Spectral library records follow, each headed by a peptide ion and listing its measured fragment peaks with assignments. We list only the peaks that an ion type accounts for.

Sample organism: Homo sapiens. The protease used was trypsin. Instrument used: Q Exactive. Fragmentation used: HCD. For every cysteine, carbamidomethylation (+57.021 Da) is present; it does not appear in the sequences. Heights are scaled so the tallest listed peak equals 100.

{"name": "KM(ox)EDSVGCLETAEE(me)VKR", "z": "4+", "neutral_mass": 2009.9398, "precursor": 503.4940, "MZ": [102.06, 133.04, 173.09, 175.12, 190.07, 201.09, 213.09, 215.14, 218.06, 231.10, 243.13, 246.13, 274.12, 303.21, 373.21, 402.28, 416.88, 423.74, 479.26, 488.26, 543.24, 544.80, 545.34, 589.23, 607.24, 653.33, 674.38, 706.30, 745.42, 846.47, 975.51, 1088.58], "RelativeIntensity": [51, 46, 13, 100, 23, 13, 26, 52, 91, 11, 44, 51, 12, 28, 37, 28, 13, 40, 77, 36, 15, 67, 39, 44, 85, 36, 63, 32, 63, 99, 59, 24], "ion": ["E immonium", "C(cam) immonium", "internal TA", "y1", "internal GC-28", "internal AE", "internal ET-18", "internal LE-28", "internal GC", "internal ET", "internal LE", "internal CL-28", "internal CL", "y2", "y6^2", "y3", "y10^3", "y7^2", "y8-18^2", "y8^2", "b5-64", "y9^2", "y4", "b5-18", "b5", "y11^2", "y5", "b6", "y6", "y7", "y8", "y9"]}
Assignment confidence: 0.85
Competing matches: KM(ox)EDSVGCLETAE(me)EVKR (0.05)